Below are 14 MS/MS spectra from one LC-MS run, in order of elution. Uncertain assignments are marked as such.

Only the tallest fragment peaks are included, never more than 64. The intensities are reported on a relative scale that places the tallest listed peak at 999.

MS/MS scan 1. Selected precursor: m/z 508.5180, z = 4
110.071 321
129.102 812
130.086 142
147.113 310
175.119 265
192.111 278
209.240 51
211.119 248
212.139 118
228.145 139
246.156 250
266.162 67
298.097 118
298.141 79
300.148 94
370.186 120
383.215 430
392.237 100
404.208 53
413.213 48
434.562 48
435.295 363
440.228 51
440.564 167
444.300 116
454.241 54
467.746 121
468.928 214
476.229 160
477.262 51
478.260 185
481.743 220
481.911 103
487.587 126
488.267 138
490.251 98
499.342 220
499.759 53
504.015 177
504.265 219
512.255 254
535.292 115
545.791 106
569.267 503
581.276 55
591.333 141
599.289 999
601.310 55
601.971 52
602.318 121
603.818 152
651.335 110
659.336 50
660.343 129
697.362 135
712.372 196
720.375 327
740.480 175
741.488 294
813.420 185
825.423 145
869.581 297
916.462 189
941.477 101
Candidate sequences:
#1 ARPEN(deam)KQHKQTLSEHAR	98%
Assigned peaks:
599.289  y_5
569.267  b_5
383.215  y_3
110.071  imm. H
192.111  y_3^2
175.119  y_1
512.255  y_4
246.156  y_2
211.119  b_2-NH3
481.743  b_8^2
504.265  p-NH3^4
712.372  y_6
478.260  b_12^3
813.420  y_7
504.015  p-H2O^4
440.564  b_11^3
603.818  y_10^2
825.423  b_7
228.145  b_2
488.267  y_12^3
697.362  b_6
660.343  b_11^2
535.292  y_9^2
651.335  b_11-H2O^2
545.791  b_9^2
941.477  y_8
300.148  y_5^2
266.162  int HK
601.310  b_10-NH3^2
581.276  y_5-H2O
454.241  b_4
404.208  b_7-H2O^2
601.971  y_15^3
659.336  y_11-NH3^2
413.213  b_7^2

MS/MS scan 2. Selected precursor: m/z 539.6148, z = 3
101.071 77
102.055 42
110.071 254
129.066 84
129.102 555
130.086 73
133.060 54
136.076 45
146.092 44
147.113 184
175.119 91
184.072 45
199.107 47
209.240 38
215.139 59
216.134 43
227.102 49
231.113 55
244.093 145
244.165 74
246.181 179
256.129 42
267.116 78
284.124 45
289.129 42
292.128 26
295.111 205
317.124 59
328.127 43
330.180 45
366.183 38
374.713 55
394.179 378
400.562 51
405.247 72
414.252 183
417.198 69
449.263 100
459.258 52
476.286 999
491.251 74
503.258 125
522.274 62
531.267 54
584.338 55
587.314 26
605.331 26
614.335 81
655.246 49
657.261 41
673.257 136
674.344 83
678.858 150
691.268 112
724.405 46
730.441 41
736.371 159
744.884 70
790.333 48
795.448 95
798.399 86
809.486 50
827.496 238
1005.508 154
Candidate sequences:
#1 H(ox)YEGSTVPEKKTPK	40%
Assigned peaks:
129.102  y_1-H2O
110.071  imm. H
827.496  y_7
147.113  y_1
414.252  y_7^2
673.257  b_6-H2O
691.268  b_6
244.165  y_2
130.086  y_1-NH3
405.247  y_7-H2O^2
317.124  b_2
584.338  int PEKKT
809.486  y_7-H2O
790.333  b_7
136.076  imm. Y
102.055  imm. E
289.129  a_2
730.441  y_6

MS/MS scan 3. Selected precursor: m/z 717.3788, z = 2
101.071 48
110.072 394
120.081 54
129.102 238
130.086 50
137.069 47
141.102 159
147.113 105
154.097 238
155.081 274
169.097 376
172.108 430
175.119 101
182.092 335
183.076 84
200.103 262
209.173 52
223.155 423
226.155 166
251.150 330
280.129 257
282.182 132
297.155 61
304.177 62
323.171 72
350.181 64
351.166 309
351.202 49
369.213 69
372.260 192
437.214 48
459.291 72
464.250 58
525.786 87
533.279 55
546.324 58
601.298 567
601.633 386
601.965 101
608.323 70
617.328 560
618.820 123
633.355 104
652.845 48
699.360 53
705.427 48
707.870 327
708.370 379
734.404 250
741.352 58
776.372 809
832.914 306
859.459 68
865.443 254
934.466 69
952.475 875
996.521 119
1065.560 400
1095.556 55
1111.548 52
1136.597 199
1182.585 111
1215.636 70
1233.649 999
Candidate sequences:
#1 QAPALSMTSSSPKK via the M+1 peak	99%
Assigned peaks:
1233.649  y_12
952.475  y_9
601.298  int PALSMT
617.328  y_12^2
172.108  a_2
1065.560  y_10
708.370  p-H2O^2 iso1
169.097  int AP
182.092  b_2-H2O
707.870  p-H2O^2
351.166  b_4-NH3
200.103  b_2
280.129  b_3-NH3
865.443  y_8
734.404  y_7
129.102  y_1-H2O
1136.597  y_11
372.260  y_3
226.155  int PK
141.102  int AP-CO
282.182  int PAL
147.113  y_1
633.355  y_6
183.076  b_2-NH3
459.291  y_4
1215.636  y_12-H2O
608.323  y_12-H2O^2
934.466  y_9-H2O
369.213  int PALS
350.181  b_4-H2O
297.155  b_3
464.250  b_5-NH3
546.324  y_5
533.279  y_10^2
130.086  y_1-NH3
101.071  a_1
652.845  y_13^2

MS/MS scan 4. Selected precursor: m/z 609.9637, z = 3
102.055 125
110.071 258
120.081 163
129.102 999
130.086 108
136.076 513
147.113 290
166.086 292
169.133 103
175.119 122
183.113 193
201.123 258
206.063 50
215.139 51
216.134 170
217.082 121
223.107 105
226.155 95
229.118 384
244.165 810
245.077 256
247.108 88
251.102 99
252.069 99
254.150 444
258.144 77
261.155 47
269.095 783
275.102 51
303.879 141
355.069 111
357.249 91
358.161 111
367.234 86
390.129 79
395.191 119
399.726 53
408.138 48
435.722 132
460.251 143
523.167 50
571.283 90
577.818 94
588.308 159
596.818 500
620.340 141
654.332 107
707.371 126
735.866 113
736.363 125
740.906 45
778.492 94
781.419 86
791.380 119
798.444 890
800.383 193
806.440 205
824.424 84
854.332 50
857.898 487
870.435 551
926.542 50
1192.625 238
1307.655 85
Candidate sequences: no confident match

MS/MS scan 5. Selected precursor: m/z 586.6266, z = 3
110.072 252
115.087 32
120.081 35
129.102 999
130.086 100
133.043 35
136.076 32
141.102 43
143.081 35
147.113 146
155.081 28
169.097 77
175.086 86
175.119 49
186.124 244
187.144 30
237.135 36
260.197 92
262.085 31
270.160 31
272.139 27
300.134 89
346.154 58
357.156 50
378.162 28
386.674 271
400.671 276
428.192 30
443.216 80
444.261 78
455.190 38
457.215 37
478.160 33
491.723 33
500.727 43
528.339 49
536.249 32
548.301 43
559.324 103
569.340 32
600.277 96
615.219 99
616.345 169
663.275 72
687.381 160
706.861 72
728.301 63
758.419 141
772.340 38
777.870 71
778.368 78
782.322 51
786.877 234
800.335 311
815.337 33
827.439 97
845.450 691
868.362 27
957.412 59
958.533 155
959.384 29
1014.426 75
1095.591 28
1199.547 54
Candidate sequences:
#1 GKC(cam)TTDHISAAGPW(ox)LK	70%
#2 GKC(cam)TTDHISAAGP(ox)WLK	5%
Assigned peaks, taking the likeliest candidate:
129.102  y_1-H2O
845.450  y_8
800.335  b_7
400.671  b_7^2
110.072  imm. H
186.124  b_2
786.877  y_14^2
616.345  y_5
687.381  y_6
958.533  y_9
147.113  y_1
758.419  y_7
559.324  y_4
130.086  y_1-NH3
827.439  y_8-H2O
600.277  b_12^2
260.197  y_2
300.134  int PW(ox)
444.261  y_3-H2O
778.368  y_14-NH3^2
169.097  b_2-NH3
663.275  b_6
706.861  y_13^2
777.870  y_14-H2O^2
346.154  b_3
1199.547  b_12
782.322  b_7-H2O
357.156  int GPW(ox)
500.727  b_9^2
548.301  y_10^2
455.190  int TTDH
772.340  a_7
457.215  b_8^2
133.043  imm. C(cam)
143.081  int AA
478.160  int C(cam)TTD
491.723  b_9-H2O^2
115.087  int AA-CO
536.249  b_10^2
262.085  int C(cam)T
428.192  int AGPW(ox)
1095.591  y_10
155.081  int GP
272.139  int PW(ox)-CO

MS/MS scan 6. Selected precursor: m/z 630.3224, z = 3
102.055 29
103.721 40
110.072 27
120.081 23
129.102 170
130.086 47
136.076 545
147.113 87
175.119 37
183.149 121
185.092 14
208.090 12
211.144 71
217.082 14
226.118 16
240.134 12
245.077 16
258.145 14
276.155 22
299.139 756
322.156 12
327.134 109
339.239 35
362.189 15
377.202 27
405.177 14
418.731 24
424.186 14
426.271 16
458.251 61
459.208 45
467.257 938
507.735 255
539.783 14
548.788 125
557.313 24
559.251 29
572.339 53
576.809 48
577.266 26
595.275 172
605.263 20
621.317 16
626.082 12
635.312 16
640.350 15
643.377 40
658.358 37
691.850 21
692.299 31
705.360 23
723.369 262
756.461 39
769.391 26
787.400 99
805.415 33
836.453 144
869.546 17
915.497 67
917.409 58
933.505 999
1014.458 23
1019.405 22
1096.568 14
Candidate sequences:
#1 TPC(cam)GSQASTEILAPKAEK via the M+1 peak	90%
Assigned peaks:
129.102  y_1-H2O
147.113  y_1
572.339  y_5
130.086  y_1-NH3
643.377  y_6
756.461  y_7
102.055  imm. E
276.155  y_2
1019.405  b_10
869.546  y_8
426.271  y_8-H2O^2
258.145  y_2-H2O

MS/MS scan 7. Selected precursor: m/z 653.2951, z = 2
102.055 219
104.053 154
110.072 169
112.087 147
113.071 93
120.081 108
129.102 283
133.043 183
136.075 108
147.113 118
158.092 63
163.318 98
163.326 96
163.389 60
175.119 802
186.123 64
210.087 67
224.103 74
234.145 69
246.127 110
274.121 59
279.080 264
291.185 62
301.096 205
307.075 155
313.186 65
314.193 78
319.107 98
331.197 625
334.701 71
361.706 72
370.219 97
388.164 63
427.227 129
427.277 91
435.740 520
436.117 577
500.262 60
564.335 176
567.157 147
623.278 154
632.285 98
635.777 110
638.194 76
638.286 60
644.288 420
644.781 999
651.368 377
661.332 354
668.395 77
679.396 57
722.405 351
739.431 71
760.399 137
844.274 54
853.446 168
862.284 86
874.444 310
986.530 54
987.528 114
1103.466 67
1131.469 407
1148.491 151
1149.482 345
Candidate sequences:
#1 C(pyrocam)YEMASHLRR	75%
Assigned peaks:
644.781  p-NH3^2
175.119  y_1
436.117  b_3
435.740  y_7^2
644.288  p-H2O^2
1131.469  b_9
651.368  y_5-NH3
722.405  y_6-NH3
279.080  a_2
102.055  imm. E
564.335  y_4-NH3
110.072  imm. H
853.446  y_7-NH3
307.075  b_2
104.053  imm. M
112.087  imm. R-NH3
567.157  b_4
427.227  y_7-NH3^2
136.075  imm. Y
370.219  y_6^2
427.277  y_3-NH3
862.284  b_7
314.193  y_2-NH3
668.395  y_5
638.194  b_5
361.706  y_6-NH3^2
739.431  y_6
334.701  y_5^2
158.092  y_1-NH3
500.262  y_8^2
844.274  b_7-H2O

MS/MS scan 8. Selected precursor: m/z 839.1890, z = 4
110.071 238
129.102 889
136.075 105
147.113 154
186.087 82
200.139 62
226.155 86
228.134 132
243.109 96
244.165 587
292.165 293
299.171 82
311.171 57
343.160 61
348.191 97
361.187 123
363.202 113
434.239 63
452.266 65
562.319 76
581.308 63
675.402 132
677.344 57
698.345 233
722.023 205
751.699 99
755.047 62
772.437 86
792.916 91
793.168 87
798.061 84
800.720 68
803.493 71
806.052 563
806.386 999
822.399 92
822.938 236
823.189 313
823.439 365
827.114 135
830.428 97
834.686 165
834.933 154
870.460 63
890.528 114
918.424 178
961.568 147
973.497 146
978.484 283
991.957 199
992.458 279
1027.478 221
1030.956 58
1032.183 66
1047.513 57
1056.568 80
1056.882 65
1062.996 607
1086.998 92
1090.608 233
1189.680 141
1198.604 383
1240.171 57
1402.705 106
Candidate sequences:
#1 GQGIM(ox)NKEPAVIGRPDFEHAVEASKLSSQIK via the M+1 peak	85%
Assigned peaks:
129.102  y_1-H2O
823.439  p-CH4SO^4 iso2
823.189  p-CH4SO^4 iso1
978.484  b_18^2
110.071  imm. H
822.938  p-CH4SO^4
1090.608  y_10
698.345  b_19^3
722.023  b_20^3
834.686  p-NH3^4
834.933  p-NH3^4 iso1
147.113  y_1
961.568  y_9
1189.680  y_11
827.114  y_23^3
675.402  y_6
890.528  y_8
243.109  b_3
798.061  b_22^3
186.087  b_2
299.171  int QGI
562.319  y_5
803.493  y_7
755.047  b_21^3
1240.171  y_23^2

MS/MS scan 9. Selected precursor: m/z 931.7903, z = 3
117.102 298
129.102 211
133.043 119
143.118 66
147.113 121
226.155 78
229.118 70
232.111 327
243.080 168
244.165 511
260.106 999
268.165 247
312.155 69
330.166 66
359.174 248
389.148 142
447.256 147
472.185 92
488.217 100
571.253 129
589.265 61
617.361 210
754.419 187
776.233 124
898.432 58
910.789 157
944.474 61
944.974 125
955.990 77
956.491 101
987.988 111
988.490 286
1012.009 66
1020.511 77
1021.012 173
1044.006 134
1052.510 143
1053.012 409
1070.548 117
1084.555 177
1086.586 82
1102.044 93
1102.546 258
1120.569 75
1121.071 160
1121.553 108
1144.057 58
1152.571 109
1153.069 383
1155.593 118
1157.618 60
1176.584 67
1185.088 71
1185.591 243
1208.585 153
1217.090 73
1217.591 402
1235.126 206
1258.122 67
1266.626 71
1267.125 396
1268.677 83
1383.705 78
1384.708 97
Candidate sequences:
#1 VC(cam)VETVESGAM(ox)TKDLAGC(cam)IHGLSNVK via the M+2 peak	99%
Assigned peaks:
260.106  b_2
1053.012  y_20^2 iso1
1217.591  y_23^2 iso1
1267.125  y_24^2 iso1
1153.069  y_22^2 iso1
232.111  a_2
988.490  y_19^2 iso1
1102.546  y_21^2 iso1
359.174  b_3
1185.591  y_23-CH4SO^2 iso1
129.102  y_1-H2O
617.361  y_6
754.419  y_7
1084.555  y_10
1021.012  y_20-CH4SO^2 iso1
1121.071  y_22-CH4SO^2 iso1
1208.585  y_23-NH3^2
447.256  y_4
1052.510  y_20^2
389.148  int C(cam)VE
1044.006  y_20-NH3^2
571.253  b_5-H2O
944.974  y_18^2 iso1
147.113  y_1
133.043  imm. C(cam)
1155.593  y_11
987.988  y_19^2
1152.571  y_22^2
956.491  y_19-CH4SO^2 iso1
488.217  b_4
1384.708  y_13 iso1
1102.044  y_21^2
1268.677  y_12
1383.705  y_13
1020.511  y_20-CH4SO^2
955.990  y_19-CH4SO^2
1120.569  y_22-CH4SO^2
1217.090  y_23^2
1266.626  y_24^2
1185.088  y_23-CH4SO^2
312.155  int VET-H2O
1258.122  y_24-NH3^2
330.166  int VET
589.265  b_5
944.474  y_18^2
1144.057  y_22-NH3^2

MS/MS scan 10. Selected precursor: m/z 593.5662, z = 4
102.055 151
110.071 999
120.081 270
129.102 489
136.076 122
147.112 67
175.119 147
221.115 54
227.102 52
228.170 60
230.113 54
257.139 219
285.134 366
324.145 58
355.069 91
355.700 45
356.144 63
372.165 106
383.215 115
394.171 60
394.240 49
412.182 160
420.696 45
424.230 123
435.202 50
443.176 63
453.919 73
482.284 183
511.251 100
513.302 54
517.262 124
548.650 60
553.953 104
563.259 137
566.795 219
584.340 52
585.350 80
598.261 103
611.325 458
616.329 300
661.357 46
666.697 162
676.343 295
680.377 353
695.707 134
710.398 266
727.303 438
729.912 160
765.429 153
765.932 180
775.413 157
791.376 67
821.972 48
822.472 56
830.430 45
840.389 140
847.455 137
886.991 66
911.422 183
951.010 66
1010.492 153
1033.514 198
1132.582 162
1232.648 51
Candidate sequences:
#1 HFSPEEIAVKVVGEHVEVHAR via the M+2 peak	99%
Assigned peaks:
110.071  imm. H
611.325  y_5
727.303  b_6
285.134  b_2
680.377  y_12^2
616.329  y_11^2
120.081  imm. F
710.398  y_6
257.139  a_2
566.795  y_10^2
1033.514  y_9
482.284  y_4
911.422  b_8
765.932  y_14^2 iso1
666.697  y_18^3
1132.582  y_10
729.912  y_13^2
1010.492  b_9
765.429  y_14^2
102.055  imm. E
175.119  y_1
840.389  b_7
847.455  y_7
695.707  y_19^3
517.262  y_9^2
424.230  y_7^2
383.215  y_3
372.165  b_3
553.953  b_15^3
598.261  b_5
453.919  y_12^3
951.010  y_17^2
443.176  int SPEE
356.144  int PEE
228.170  int VK
822.472  y_15^2 iso1
227.102  int PE
821.972  y_15^2
355.700  y_6^2
420.696  b_7^2
830.430  b_15^2

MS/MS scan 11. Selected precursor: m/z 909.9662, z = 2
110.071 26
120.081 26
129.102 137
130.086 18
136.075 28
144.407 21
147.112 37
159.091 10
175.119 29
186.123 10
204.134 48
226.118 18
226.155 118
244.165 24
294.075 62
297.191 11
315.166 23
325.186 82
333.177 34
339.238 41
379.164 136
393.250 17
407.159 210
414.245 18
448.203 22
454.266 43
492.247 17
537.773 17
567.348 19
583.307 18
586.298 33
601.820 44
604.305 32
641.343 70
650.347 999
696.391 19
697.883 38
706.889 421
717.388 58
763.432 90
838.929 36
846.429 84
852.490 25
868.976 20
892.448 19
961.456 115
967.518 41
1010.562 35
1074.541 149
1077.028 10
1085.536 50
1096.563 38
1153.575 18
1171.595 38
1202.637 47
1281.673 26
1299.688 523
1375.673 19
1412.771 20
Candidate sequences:
#1 AAC(triox)LLPKLDELRDEGK	90%
Assigned peaks:
650.347  y_11^2
1299.688  y_11
706.889  y_12^2
407.159  b_4
1074.541  y_9
129.102  y_1-H2O
379.164  a_4
226.155  int PK
961.456  y_8
763.432  y_13^2
846.429  y_7
641.343  y_11-H2O^2
294.075  b_3
717.388  y_6
204.134  y_2
1202.637  y_10
601.820  y_10^2
454.266  int PKLD
339.238  int LPK
697.883  y_12-H2O^2
147.112  y_1
838.929  y_14^2
333.177  y_3
586.298  y_5-H2O
604.305  y_5
1281.673  y_11-H2O
315.166  y_3-H2O
448.203  y_4
1412.771  y_12
696.391  int PKLDEL
583.307  int PKLDE
130.086  y_1-NH3
537.773  y_9^2
186.123  y_2-H2O

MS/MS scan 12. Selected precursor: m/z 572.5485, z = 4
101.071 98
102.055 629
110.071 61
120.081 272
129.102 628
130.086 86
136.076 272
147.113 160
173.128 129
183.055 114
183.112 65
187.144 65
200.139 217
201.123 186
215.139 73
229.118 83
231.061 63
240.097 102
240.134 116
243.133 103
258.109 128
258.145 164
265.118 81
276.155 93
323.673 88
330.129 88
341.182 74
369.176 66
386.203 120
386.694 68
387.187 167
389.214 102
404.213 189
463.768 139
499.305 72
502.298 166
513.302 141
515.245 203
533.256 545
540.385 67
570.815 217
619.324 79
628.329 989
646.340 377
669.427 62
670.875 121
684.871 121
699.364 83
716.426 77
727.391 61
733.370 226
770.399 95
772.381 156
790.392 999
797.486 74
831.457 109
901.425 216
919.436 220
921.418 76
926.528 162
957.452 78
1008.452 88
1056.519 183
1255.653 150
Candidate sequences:
#1 AKVKLEQQ(deam)VDDLEGSLEQEK	90%
#2 AKVKLEQ(deam)QVDDLEGSLEQEK	10%
Assigned peaks, taking the likeliest candidate:
790.392  y_7
628.329  b_11^2
102.055  imm. E
129.102  y_1-H2O
533.256  y_4
646.340  y_5
733.370  y_6
919.436  y_8
570.815  b_10^2
200.139  b_2
901.425  y_8-H2O
515.245  y_4-H2O
404.213  y_3
201.123  int SL
387.187  y_3-NH3
258.145  y_2-H2O
926.528  b_8
147.113  y_1
772.381  y_7-H2O
1255.653  b_11
513.302  b_9^2
463.768  b_8^2
173.128  int SL-CO
258.109  int EQ
684.871  b_12^2
386.203  y_3-H2O
243.133  int LE
240.097  int EQ-H2O
101.071  imm. Q
276.155  y_2
330.129  int VDD
323.673  y_5^2
130.086  y_1-NH3
229.118  int Q(deam)V
619.324  b_11-H2O^2
797.486  b_7
215.139  int LE-CO
386.694  y_7-H2O^2
540.385  b_5
183.112  b_2-NH3
231.061  int DD
669.427  b_6

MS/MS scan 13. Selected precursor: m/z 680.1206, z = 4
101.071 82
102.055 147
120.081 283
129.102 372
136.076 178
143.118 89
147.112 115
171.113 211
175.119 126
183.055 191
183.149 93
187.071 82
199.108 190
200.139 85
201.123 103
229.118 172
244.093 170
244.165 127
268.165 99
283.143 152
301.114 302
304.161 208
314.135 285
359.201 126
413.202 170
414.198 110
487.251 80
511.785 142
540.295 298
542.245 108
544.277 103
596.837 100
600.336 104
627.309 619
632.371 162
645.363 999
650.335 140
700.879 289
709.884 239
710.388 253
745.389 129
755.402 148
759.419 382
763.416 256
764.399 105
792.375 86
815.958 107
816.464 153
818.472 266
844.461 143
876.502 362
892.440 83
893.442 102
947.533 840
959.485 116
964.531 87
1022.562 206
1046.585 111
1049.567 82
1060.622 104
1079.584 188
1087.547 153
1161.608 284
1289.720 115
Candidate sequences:
#1 AKK(succ)M(ox)GLVDQLVEPLGPGLKPPEER	80%
#2 AK(succ)KM(ox)GLVDQLVEPLGPGLKPPEER	10%
Assigned peaks, taking the likeliest candidate:
645.363  y_12^2
627.309  y_5
759.419  y_14^2
540.295  y_10^2
700.879  y_13-H2O^2
710.388  y_13^2 iso1
709.884  y_13^2
304.161  y_2
1022.562  y_9
1079.584  y_10
816.464  a_7
1087.547  b_9
755.402  y_6
102.055  imm. E
844.461  b_7
511.785  y_9^2
745.389  b_6
175.119  y_1
959.485  b_8
1289.720  y_12
815.958  y_15^2
544.277  b_9^2
596.837  y_11^2
268.165  int PLG
200.139  b_2
101.071  imm. Q

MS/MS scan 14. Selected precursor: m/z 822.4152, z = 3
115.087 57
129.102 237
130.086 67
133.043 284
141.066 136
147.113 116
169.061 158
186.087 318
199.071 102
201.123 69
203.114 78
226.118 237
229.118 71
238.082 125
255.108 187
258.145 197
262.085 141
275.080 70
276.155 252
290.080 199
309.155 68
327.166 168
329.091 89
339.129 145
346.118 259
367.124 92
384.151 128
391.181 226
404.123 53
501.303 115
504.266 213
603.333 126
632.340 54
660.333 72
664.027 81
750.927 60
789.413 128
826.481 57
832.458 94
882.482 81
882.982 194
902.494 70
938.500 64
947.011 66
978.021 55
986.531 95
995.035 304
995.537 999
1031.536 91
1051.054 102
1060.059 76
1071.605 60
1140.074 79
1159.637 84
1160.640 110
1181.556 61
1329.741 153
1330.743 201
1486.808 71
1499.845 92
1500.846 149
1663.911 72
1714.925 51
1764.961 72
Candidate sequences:
#1 ANC(cam)EPQTYGIGLKELWVIDEK via the M+2 peak	95%
Assigned peaks:
995.537  y_17^2 iso1
186.087  b_2
995.035  y_17^2
133.043  imm. C(cam)
346.118  b_3
276.155  y_2
129.102  y_1-H2O
391.181  y_3
504.266  y_4
1330.743  y_11 iso1
258.145  y_2-H2O
882.982  y_15^2 iso1
327.166  int PQT
169.061  b_2-NH3
1329.741  y_11
1500.846  y_13 iso1
789.413  y_6
603.333  y_5
147.113  y_1
1160.640  y_9 iso1
1051.054  y_18-NH3^2
986.531  y_17-NH3^2
1499.845  y_13
1031.536  y_8
329.091  b_3-NH3
1159.637  y_9
882.482  y_15^2
660.333  int PQTYGI
902.494  y_7
309.155  int PQT-H2O
130.086  y_1-NH3
404.123  int NC(cam)E

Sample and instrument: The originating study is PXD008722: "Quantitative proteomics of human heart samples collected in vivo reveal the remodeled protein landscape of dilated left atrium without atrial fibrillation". This sample is of Homo sapiens origin. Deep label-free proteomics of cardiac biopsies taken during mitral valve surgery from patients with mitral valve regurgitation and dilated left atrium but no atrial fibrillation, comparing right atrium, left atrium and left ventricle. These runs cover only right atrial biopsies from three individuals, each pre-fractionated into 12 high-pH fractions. Experimental condition: material: right atrium biopsy; clinical group: mitral valve regurgitation; fraction: 1. Proteolysis was carried out with trypsin. Instrument: Q Exactive; fragmentation: HCD.